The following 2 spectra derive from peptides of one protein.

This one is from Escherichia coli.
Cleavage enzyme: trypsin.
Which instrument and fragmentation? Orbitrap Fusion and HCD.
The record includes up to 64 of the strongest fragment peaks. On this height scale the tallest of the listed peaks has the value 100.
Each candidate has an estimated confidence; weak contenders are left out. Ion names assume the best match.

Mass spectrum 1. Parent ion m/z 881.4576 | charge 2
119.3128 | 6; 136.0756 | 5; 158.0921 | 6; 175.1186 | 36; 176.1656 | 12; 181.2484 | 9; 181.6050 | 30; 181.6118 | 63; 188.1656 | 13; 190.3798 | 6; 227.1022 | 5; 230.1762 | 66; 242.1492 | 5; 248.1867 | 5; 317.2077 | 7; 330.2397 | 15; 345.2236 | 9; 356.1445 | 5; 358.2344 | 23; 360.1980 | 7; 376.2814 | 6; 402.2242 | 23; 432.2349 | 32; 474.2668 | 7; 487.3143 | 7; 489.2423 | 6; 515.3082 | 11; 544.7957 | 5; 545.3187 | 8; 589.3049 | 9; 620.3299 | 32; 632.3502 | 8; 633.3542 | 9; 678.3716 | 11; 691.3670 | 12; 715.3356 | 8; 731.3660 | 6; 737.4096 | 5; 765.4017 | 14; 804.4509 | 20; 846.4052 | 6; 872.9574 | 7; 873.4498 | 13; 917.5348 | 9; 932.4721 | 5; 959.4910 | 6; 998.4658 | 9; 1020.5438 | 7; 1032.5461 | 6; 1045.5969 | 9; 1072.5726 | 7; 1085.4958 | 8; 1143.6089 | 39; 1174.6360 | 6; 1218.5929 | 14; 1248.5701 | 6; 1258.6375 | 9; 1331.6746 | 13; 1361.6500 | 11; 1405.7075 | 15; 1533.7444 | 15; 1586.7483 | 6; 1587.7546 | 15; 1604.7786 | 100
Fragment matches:
175.1186 → y(1) +R
345.2236 → y(3) +AV
474.2668 → y(4) +E
731.3660 → y(7) +AGE
317.2077 → b(1) +[TMT6plex]-S
432.2349 → b(2) +D
545.3187 → b(3) +I
632.3502 → b(4) +S
932.4721 → b(6) +WN
1587.7546 → b(13)
158.0921 → y(1)-17
Putative peptide: [TMT6plex]-SDISWNVAGEEAVR, 0.99

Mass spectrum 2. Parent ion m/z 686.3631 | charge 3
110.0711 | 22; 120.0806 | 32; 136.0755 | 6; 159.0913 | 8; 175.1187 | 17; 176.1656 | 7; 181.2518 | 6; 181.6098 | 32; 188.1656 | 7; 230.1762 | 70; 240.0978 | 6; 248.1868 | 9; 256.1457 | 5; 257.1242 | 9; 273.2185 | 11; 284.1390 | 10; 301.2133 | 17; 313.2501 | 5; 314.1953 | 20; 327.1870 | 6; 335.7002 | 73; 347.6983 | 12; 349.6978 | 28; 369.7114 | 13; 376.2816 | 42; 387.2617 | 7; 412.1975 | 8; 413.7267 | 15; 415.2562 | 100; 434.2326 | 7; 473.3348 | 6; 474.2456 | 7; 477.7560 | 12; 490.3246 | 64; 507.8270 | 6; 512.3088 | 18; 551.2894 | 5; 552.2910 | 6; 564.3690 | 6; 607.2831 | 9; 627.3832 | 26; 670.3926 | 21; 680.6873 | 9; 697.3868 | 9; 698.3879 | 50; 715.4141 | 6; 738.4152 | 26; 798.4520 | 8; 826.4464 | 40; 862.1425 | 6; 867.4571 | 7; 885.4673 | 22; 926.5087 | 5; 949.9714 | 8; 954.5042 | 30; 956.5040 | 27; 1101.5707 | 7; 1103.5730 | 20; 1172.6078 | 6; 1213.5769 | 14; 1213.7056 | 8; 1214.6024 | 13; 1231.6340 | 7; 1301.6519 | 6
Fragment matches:
376.2816 → y(1) +K[TMT6plex]
490.3246 → y(2) +N
627.3832 → y(3) +H
314.1953 → y(3)^2+
885.4673 → y(5) +ET[Formyl]
956.5040 → y(6) +A
1103.5730 → y(7) +F
552.2910 → y(7)^2+
1231.6340 → y(8) +Q
301.2133 → b(1) +[TMT6plex]-A
415.2562 → b(2) +N
512.3088 → b(3) +P
698.3879 → b(4) +W
826.4464 → b(5) +Q
954.5042 → b(6) +Q
1101.5707 → b(7) +F
1172.6078 → b(8) +A
1301.6519 → b(9) +E
738.4152 → y(4)-18
369.7114 → y(4)-18^2+
867.4571 → y(5)-18
434.2326 → y(5)-18^2+
1214.6024 → y(8)-17
273.2185 → a(1)
387.2617 → a(2)
670.3926 → a(4)
798.4520 → a(5)
926.5087 → a(6)
680.6873 → precursor-17^3+
256.1457 → PW-28 internal
257.1242 → QQ internal
284.1390 → PW internal
412.1975 → PWQ internal
110.0711 → H immonium
120.0806 → F immonium
159.0913 → W immonium
Putative peptide: [TMT6plex]-ANPWQQFAET[Formyl]HNK[TMT6plex], 0.90

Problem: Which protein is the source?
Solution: Small ribosomal subunit protein bS1 (rpsA, P0AG69).

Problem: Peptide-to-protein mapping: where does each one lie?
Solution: ANPWQQFAETHNK (351-363), SDISWNVAGEEAVR (394-407).

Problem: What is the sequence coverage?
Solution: Sequence coverage is 5% (27 of 557 residues).